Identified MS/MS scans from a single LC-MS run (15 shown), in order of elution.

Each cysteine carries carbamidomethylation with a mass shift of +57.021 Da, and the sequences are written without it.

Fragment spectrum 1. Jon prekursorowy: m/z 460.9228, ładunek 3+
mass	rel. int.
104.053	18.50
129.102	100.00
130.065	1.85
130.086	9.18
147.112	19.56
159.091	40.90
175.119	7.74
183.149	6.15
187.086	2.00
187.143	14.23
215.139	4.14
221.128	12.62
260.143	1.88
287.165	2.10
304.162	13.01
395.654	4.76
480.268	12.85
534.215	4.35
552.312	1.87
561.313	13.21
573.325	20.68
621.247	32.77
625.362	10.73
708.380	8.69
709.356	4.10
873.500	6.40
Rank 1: MKTFTAKPETVK (very likely, 90%)
Monoisotopic mass: 1379.7483 Da; Mass error: -1.2 ppm; Bond coverage: 5 of 11; Order not shown by the fragments: T3-F4, T5-K7, P8-V11
Peak labels: 147.112 is y1, 573.325 is y5, 287.165 is y5 2+, 873.500 is y8, 561.313 is y10 2+, 625.362 is y11 2+, 260.143 is b2, 129.102 is y1-H2O, 130.086 is y1-NH3, 552.312 is y10-H2O 2+, 104.053 is immonium M

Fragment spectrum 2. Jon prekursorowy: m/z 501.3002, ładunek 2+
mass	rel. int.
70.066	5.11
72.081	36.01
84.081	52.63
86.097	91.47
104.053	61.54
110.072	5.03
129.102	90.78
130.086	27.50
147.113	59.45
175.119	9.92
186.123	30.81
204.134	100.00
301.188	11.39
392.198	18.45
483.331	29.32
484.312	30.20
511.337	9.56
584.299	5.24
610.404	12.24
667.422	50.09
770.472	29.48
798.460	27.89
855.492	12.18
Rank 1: GRVVVVGMGK (near certain, 99%)
Monoisotopic mass: 1000.5852 Da; Mass error: +0.7 ppm; Bond coverage: 5 of 9; Order not shown by the fragments: G1-V5
Peak labels: 147.113 is y1, 204.134 is y2, 392.198 is y4, 511.337 is b5, 610.404 is b6, 667.422 is b7, 798.460 is b8, 855.492 is b9, 129.102 is y1-H2O, 130.086 is y1-NH3, 186.123 is y2-H2O, 770.472 is a8, 72.081 is immonium V, 84.081 is immonium K-NH3, 104.053 is immonium M

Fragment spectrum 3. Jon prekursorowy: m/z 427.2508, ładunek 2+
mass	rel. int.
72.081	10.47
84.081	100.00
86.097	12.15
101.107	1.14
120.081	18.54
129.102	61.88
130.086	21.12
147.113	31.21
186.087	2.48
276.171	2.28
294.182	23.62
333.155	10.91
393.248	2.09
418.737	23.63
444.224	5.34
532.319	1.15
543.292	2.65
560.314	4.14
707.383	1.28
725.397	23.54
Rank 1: KGQFVFK (near certain, 99%)
Monoisotopic mass: 852.4858 Da; Mass error: +1.5 ppm; Bond coverage: 4 of 6; Order not shown by the fragments: G2-F4
Peak labels: 147.113 is y1, 294.182 is y2, 393.248 is y3, 725.397 is y6, 560.314 is b5, 707.383 is b6, 129.102 is y1-H2O, 130.086 is y1-NH3, 276.171 is y2-H2O, 444.224 is b4-NH3, 543.292 is b5-NH3, 101.107 is a1, 532.319 is a5, 418.737 is p-NH3 2+, 186.087 is int. GQ, 333.155 is int. GQF, 72.081 is immonium V, 84.081 is immonium K-NH3, 120.081 is immonium F

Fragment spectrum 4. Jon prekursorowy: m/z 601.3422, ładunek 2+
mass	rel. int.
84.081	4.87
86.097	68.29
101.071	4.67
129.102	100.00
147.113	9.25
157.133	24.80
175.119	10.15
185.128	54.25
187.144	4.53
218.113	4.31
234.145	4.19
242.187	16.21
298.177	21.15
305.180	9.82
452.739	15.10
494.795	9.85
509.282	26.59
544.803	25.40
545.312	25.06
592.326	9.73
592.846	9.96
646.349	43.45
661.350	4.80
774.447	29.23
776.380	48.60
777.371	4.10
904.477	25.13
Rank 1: IALKDAGIDASK (near certain, 99%)
Monoisotopic mass: 1200.6714 Da; Mass error: -1.3 ppm; Bond coverage: 8 of 11; Order not shown by the fragments: A6-D9
Peak labels: 147.113 is y1, 234.145 is y2, 305.180 is y3, 661.350 is y7, 776.380 is y8, 904.477 is y9, 452.739 is y9 2+, 509.282 is y10 2+, 544.803 is y11 2+, 185.128 is b2, 129.102 is y1-H2O, 298.177 is b6-NH3 2+, 157.133 is a2, 242.187 is int. LK, 84.081 is immonium K-NH3, 86.097 is immonium L/I

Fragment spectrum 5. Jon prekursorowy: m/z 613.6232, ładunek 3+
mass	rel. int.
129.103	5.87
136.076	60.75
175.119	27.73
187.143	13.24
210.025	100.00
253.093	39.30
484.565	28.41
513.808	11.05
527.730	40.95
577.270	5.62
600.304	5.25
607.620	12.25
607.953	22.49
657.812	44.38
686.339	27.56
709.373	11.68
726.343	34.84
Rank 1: [Gln->pyro-Glu]-QLYHDREEVTCHLR (very likely, 90%)
Monoisotopic mass: 1837.8530 Da; Mass error: -2.8 ppm; Bond coverage: 6 of 13; Order not shown by the fragments: Q1-Y3, R6-E8, T10-L13
Peak labels: 175.119 is y1, 686.339 is y5, 600.304 is y9 2+, 657.812 is y10 2+, 726.343 is y11 2+, 484.565 is y11 3+, 527.730 is b8 2+, 577.270 is b9 2+, 607.620 is p-H2O 3+, 607.953 is p-NH3 3+, 253.093 is int. HD, 136.076 is immonium Y

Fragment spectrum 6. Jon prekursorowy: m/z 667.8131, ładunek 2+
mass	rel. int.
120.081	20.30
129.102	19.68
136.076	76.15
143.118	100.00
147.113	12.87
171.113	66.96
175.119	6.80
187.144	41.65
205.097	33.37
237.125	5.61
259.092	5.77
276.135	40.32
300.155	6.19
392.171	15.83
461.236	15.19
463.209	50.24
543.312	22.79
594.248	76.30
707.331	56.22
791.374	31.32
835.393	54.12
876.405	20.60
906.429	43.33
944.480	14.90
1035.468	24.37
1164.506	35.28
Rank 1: AVEEAQLMAGCR (near certain, 99%)
Monoisotopic mass: 1333.6119 Da; Mass error: -0.2 ppm; Bond coverage: 9 of 11; Order not shown by the fragments: A1-V2, G10-C11
Peak labels: 175.119 is y1, 392.171 is y3, 463.209 is y4, 594.248 is y5, 707.331 is y6, 835.393 is y7, 906.429 is y8, 1035.468 is y9, 1164.506 is y10, 171.113 is b2, 300.155 is b3, 143.118 is a2, 259.092 is int. EE

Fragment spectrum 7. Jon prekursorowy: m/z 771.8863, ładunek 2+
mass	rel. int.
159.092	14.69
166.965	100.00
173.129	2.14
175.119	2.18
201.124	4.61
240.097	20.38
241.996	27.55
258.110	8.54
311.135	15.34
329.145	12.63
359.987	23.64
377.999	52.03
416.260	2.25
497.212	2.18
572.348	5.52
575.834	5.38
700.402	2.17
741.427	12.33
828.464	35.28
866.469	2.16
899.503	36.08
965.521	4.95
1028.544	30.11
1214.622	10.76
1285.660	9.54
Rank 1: EQAWEAGAQGVAGIR (near certain, 99%)
Monoisotopic mass: 1541.7587 Da; Mass error: -0.4 ppm; Bond coverage: 9 of 14; Order not shown by the fragments: E1-Q2, G7-A8, G10-V11, A12-I14
Peak labels: 175.119 is y1, 416.260 is y4, 572.348 is y6, 700.402 is y7, 828.464 is y9, 899.503 is y10, 1028.544 is y11, 1214.622 is y12, 1285.660 is y13, 258.110 is b2, 329.145 is b3, 240.097 is b2-H2O, 311.135 is b3-H2O, 497.212 is b4-H2O, 159.092 is immonium W

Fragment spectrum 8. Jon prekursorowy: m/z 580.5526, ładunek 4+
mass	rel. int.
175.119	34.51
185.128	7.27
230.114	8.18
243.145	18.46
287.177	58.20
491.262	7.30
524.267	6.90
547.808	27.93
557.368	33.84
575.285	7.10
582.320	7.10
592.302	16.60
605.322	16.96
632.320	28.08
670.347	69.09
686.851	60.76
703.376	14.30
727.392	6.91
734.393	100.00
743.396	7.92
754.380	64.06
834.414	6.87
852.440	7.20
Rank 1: GVAKPYSMLYDLHGVDERLR (very likely, 90%)
Monoisotopic mass: 2318.1841 Da; Mass error: -1.2 ppm; Bond coverage: 9 of 19; Order not shown by the fragments: G1-Y6, H13-D16, E17-L19
Peak labels: 175.119 is y1, 287.177 is y4 2+, 491.262 is y8 2+, 547.808 is y9 2+, 605.322 is y10 2+, 686.851 is y11 2+, 743.396 is y12 2+, 852.440 is y14 2+, 703.376 is b7, 834.414 is b8, 734.393 is y12-H2O 2+

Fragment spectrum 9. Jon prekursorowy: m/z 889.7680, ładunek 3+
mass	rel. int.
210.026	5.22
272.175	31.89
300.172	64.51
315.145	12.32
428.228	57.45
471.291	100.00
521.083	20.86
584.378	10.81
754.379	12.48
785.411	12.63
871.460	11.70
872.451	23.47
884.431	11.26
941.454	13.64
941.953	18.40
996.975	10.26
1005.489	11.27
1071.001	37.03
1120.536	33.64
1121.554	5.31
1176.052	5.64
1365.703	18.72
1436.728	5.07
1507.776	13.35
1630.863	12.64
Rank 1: IWQVMQDCVAAGCQHEGILPGGLK (very likely, 90%)
Monoisotopic mass: 2666.2767 Da; Mass error: +2.0 ppm; Bond coverage: 11 of 23; Order not shown by the fragments: I1-W2, D7-V9, G12-I18, P20-G21, G22-K24
Peak labels: 471.291 is y5, 584.378 is y6, 1365.703 is y13, 1436.728 is y14, 1507.776 is y15, 754.379 is y15 2+, 941.454 is y18 2+, 1005.489 is y19 2+, 1071.001 is y20 2+, 1120.536 is y21 2+, 300.172 is b2, 428.228 is b3, 1176.052 is b21 2+, 996.975 is y19-NH3 2+, 272.175 is a2, 315.145 is int. WQ, 941.953 is y18 2+ isotope

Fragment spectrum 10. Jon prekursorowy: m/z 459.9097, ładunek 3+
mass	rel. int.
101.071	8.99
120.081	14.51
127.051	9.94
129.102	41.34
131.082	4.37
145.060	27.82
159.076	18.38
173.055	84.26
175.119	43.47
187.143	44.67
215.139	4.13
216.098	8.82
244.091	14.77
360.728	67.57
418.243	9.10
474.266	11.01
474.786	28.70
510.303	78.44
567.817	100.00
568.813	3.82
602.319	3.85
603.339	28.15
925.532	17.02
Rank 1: DGADALDYLLRR (near certain, 99%)
Monoisotopic mass: 1376.7048 Da; Mass error: +1.8 ppm; Bond coverage: 7 of 11; Order not shown by the fragments: D1-G2, Y8-R11
Peak labels: 175.119 is y1, 360.728 is y5 2+, 418.243 is y6 2+, 474.786 is y7 2+, 510.303 is y8 2+, 567.817 is y9 2+, 603.339 is y10 2+, 173.055 is b2, 244.091 is b3, 145.060 is a2, 216.098 is a3

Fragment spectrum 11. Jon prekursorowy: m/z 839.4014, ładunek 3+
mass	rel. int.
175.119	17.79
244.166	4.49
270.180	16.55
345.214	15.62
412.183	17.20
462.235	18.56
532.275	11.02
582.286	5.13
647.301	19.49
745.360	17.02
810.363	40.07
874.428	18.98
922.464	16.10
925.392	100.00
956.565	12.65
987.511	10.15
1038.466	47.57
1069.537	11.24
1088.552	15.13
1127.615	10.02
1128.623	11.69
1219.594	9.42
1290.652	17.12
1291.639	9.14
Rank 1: LYNAVQYGIDGNGLIDYDEVER (very likely, 90%)
Monoisotopic mass: 2515.1867 Da; Mass error: -1.7 ppm; Bond coverage: 7 of 21; Order not shown by the fragments: L1-A4, V5-L14, E19-E21
Peak labels: 175.119 is y1, 532.275 is y4, 647.301 is y5, 810.363 is y6, 925.392 is y7, 1038.466 is y8, 462.235 is b4

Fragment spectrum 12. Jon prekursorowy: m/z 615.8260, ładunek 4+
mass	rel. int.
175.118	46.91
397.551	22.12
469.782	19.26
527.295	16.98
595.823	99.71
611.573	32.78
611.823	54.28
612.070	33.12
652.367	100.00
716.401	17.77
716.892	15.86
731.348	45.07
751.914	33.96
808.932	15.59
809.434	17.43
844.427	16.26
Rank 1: SPNRFELNAQIHDFLAYLRR (very likely, 90%)
Monoisotopic mass: 2459.2822 Da; Mass error: -3.0 ppm; Bond coverage: 9 of 19; Order not shown by the fragments: S1-E6, F14-R19
Peak labels: 175.118 is y1, 469.782 is y7 2+, 527.295 is y8 2+, 595.823 is y9 2+, 397.551 is y9 3+, 652.367 is y10 2+, 716.401 is y11 2+, 751.914 is y12 2+, 808.932 is y13 2+, 731.348 is b6, 844.427 is b7, 611.573 is p-NH3 4+, 611.823 is p-NH3 4+ isotope, 612.070 is p-NH3 4+ 2nd isotope, 809.434 is y13 2+ isotope

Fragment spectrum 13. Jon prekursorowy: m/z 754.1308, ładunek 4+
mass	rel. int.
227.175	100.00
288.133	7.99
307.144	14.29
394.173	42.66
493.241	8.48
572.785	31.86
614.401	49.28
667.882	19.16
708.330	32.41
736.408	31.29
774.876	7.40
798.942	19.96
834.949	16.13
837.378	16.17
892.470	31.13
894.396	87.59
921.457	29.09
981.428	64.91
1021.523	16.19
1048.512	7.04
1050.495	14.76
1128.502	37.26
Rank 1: LLVDGQASRPLLAFDAFAFSGESQVSCK (very likely, 90%)
Monoisotopic mass: 3012.5015 Da; Mass error: -2.5 ppm; Bond coverage: 11 of 27; Order not shown by the fragments: V3-A13, F14-D15, A16-A18, S23-Q24, C27-K28
Peak labels: 307.144 is y2, 394.173 is y3, 493.241 is y4, 708.330 is y6, 837.378 is y7, 894.396 is y8, 981.428 is y9, 1128.502 is y10, 227.175 is b2, 667.882 is b13 2+, 798.942 is b15 2+

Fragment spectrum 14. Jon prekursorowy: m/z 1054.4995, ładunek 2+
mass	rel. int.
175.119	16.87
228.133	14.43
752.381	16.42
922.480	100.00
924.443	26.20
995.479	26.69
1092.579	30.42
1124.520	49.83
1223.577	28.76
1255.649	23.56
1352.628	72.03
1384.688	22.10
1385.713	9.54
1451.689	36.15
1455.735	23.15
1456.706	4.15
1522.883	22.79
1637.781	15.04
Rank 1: LNQDWVEVEAGDFMWLR (near certain, 99%)
Monoisotopic mass: 2106.9833 Da; Mass error: +0.5 ppm; Bond coverage: 10 of 16; Order not shown by the fragments: L1-N2, Q3-D4, G11-D12, F13-L16
Peak labels: 175.119 is y1, 752.381 is y5, 924.443 is y7, 995.479 is y8, 1124.520 is y9, 1223.577 is y10, 1352.628 is y11, 1451.689 is y12, 1637.781 is y13, 228.133 is b2

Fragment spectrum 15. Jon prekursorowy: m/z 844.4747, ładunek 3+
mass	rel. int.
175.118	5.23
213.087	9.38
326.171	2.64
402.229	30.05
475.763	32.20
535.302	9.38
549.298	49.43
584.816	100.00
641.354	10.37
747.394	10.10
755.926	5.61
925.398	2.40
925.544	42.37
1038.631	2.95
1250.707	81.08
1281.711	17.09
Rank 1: LRPAIDHFFALPDLPAIVEQLR (very likely, 90%)
Monoisotopic mass: 2530.4060 Da; Mass error: -1.5 ppm; Bond coverage: 8 of 21; Order not shown by the fragments: L1-H7, P12-D13, P15-L21
Peak labels: 175.118 is y1, 925.544 is y8, 1038.631 is y9, 1250.707 is y11, 402.229 is b7 2+, 475.763 is b8 2+, 549.298 is b9 2+, 584.816 is b10 2+, 1281.711 is b11, 641.354 is b11 2+, 747.394 is b13 2+, 213.087 is int. PD, 326.171 is int. LPD

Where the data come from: Origin (species): Pseudomonas putida KT2440. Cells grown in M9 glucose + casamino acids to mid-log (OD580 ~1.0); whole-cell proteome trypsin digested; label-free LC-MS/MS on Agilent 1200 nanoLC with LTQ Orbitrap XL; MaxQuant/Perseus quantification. Digest: trypsin. Data acquired on LTQ Orbitrap XL.